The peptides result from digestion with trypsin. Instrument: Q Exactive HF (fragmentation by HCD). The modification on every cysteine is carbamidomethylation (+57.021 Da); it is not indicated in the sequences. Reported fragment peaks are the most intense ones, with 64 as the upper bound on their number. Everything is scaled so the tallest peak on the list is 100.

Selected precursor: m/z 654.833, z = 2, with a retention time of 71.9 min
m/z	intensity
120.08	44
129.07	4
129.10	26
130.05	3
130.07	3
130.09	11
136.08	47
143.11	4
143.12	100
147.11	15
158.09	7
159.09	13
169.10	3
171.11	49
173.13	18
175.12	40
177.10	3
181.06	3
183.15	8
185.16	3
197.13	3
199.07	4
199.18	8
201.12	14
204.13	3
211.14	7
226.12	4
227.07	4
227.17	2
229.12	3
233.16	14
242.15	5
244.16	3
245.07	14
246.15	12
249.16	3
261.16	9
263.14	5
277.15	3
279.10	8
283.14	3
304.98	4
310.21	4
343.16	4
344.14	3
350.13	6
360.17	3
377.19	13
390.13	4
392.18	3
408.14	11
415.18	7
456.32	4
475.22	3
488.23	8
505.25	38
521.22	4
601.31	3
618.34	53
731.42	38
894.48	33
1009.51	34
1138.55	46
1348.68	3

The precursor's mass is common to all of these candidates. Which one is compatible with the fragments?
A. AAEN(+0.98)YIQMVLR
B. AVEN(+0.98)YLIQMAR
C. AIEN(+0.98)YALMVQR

Answer: B
Series b and y, matched ions: 1 for A, 11 for B and 1 for C.

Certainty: near certain, 99%
What each peak is:
imm(Y)	136.08
a2	143.12
y1-17	158.09
b2	171.11
y1	175.12
internal LI-28	199.18
internal EN(+0.98)-18	227.07
internal LI	227.17
internal IQ	242.15
internal EN(+0.98)	245.07
y2	246.15
internal YL-28	249.16
internal YL	277.15
internal N(+0.98)Y	279.10
internal VEN(+0.98)	344.14
y3-17	360.17
y3	377.19
internal EN(+0.98)Y-18	390.13
internal N(+0.98)YL	392.18
internal EN(+0.98)Y	408.14
b4	415.18
y4-17	488.23
y4	505.25
internal EN(+0.98)YL	521.22
y5-17	601.31
y5	618.34
y6	731.42
y7	894.48
y8	1009.51
y9	1138.55